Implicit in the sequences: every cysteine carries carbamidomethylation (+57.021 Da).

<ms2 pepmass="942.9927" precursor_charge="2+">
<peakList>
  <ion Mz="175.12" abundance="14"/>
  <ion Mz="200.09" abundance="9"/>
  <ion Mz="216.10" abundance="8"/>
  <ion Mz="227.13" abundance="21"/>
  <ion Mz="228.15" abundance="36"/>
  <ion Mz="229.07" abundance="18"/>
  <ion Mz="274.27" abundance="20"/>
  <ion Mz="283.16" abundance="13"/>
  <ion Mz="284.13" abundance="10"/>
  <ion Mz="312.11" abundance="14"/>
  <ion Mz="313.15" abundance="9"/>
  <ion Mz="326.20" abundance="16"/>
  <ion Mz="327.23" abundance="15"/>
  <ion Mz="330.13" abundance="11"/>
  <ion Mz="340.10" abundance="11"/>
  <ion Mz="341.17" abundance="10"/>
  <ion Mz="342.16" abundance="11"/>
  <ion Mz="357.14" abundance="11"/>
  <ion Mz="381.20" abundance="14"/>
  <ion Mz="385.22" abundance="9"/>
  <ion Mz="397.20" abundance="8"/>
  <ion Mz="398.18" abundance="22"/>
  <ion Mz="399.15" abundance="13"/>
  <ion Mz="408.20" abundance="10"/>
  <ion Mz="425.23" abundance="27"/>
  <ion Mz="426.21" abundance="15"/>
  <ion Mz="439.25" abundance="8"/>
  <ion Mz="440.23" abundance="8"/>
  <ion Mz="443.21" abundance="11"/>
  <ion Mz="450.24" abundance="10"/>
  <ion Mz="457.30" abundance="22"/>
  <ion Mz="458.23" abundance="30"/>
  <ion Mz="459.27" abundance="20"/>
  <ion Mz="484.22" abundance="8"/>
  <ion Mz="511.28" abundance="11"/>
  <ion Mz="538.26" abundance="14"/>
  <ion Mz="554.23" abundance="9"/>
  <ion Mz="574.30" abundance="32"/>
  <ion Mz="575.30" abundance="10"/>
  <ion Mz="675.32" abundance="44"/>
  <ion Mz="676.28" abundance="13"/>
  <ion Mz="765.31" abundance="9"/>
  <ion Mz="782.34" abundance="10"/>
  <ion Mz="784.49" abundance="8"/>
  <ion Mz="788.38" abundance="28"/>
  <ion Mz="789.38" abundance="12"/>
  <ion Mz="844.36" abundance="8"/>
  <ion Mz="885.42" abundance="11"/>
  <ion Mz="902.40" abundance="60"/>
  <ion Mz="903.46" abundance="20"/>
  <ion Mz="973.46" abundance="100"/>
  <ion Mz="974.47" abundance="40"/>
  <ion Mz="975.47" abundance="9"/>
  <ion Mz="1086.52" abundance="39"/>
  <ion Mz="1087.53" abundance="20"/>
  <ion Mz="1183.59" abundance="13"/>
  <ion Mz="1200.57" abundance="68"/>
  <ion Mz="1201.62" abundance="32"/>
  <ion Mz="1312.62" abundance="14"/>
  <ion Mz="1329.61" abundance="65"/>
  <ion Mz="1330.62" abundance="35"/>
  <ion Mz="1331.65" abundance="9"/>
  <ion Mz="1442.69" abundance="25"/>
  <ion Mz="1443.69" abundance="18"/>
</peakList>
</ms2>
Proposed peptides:
* LNNTLENLANLTGNEVR (prob. 99%)
Mods: none
Chemical formula: C78H133N25O29
Theoretical neutral mass: 1883.9701 Da
Error: +0.4 ppm
Matched intensity: 67%
Cleavages seen: 13 of 16
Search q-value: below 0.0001
Source protein: TPM domain-containing protein (Tery_0033, Q11AC1)
Taxon: Trichodesmium erythraeum
Residues whose order the peaks leave open: L1-N2, G13-E15
Peak identities: y1 (175.12), a2 (200.09), b2 (228.15), y2 (274.27), b3 (342.16), y3-H2O (385.22), b4-H2O (425.23), b4 (443.21), b5-H2O (538.26), y5 (574.30), y5+i (575.30), y6 (675.32), y6+i (676.28), b7-NH3 (782.34), y7 (788.38), y7+i (789.38), y8-NH3 (885.42), y8 (902.40), y8+i (903.46), y9 (973.46), y9+i (974.47), y10 (1086.52), y10+i (1087.53), y11-NH3 (1183.59), y11 (1200.57), y11+i (1201.62), y12-NH3 (1312.62), y12 (1329.61), y12+i (1330.62), y13 (1442.69), y13+i (1443.69)

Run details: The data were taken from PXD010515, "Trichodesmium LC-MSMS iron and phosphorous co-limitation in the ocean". The sample analysed here came from Trichodesmium erythraeum IMS101. Sample details: strain: IMS101. Protease for the digest: trypsin. The spectra were recorded on Orbitrap Fusion. Fragment tolerance: 0.5 m/z.